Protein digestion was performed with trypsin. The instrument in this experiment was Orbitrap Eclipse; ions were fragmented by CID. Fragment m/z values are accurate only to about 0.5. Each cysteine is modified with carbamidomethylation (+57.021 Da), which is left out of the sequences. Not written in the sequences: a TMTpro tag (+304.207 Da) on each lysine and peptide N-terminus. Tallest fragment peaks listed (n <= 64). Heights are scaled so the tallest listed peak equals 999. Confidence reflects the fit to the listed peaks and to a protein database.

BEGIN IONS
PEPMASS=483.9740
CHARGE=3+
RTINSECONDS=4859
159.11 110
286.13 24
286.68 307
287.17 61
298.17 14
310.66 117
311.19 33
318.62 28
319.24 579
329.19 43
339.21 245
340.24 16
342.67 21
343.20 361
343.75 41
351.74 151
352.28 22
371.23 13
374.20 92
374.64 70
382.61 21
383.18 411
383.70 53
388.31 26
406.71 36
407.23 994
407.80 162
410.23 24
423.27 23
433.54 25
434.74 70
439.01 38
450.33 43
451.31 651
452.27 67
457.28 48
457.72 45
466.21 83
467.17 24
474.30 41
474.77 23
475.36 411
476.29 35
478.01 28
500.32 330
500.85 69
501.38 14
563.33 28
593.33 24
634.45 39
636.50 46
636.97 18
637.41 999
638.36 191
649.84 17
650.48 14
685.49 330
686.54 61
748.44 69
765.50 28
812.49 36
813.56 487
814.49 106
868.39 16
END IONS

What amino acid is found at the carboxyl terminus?
Lysine [K].

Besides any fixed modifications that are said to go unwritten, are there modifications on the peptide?
No, nothing to report.

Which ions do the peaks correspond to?
451.31	y1 +K
637.41	y2 +W
319.24	y2(2+)
765.50	y3 +Q
383.18	y3(2+)
475.36	b2 +GL
286.68	b3(2+) +P
685.49	b4 +L
343.20	b4(2+)
813.56	b5 +Q
407.23	b5(2+)
500.32	b6(2+) +W
748.44	y3-NH3
159.11	imm(W)
452.27	y1 isotope
476.29	b2 isotope
638.36	y2 isotope
686.54	b4 isotope
814.49	b5 isotope

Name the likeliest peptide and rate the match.
GLPLQWK - secure

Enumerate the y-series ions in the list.
y1, y2 and y3.

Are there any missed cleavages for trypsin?
Missed sites: 0.